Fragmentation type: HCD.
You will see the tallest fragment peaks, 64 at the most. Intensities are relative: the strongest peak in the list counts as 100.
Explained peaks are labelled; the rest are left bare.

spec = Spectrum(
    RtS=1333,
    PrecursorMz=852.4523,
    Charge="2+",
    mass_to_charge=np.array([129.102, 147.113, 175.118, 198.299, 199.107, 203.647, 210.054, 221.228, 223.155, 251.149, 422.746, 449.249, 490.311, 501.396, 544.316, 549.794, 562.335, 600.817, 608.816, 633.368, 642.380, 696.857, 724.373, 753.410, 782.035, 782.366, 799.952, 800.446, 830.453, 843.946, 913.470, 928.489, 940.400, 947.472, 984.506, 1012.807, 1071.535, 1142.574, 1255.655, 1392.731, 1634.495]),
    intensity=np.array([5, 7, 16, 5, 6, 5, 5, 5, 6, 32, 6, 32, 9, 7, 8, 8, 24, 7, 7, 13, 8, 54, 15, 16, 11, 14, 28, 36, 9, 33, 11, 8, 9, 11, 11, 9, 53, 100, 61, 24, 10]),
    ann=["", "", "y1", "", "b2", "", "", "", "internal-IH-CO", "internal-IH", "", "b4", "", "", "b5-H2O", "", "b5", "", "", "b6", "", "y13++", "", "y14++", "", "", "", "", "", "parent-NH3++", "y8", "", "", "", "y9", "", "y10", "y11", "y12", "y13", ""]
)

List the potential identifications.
{"TPIHLASAC[+57.0215]GHTAVLR": "very high, 99%"}

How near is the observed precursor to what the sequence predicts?
Calc. m/z 852.4541, error -2.1 ppm.

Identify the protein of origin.
Serine/threonine-protein phosphatase 6 regulatory ankyrin repeat subunit C (ANKRD52, Q8NB46), residues 756 to 771.

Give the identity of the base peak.
m/z 1142.574 is identified as y11, representing the last 11 residues (ASACGHTAVLR), charge 1+.

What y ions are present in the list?
y1, y8, y9, y10, y11, y12, y13 and y14.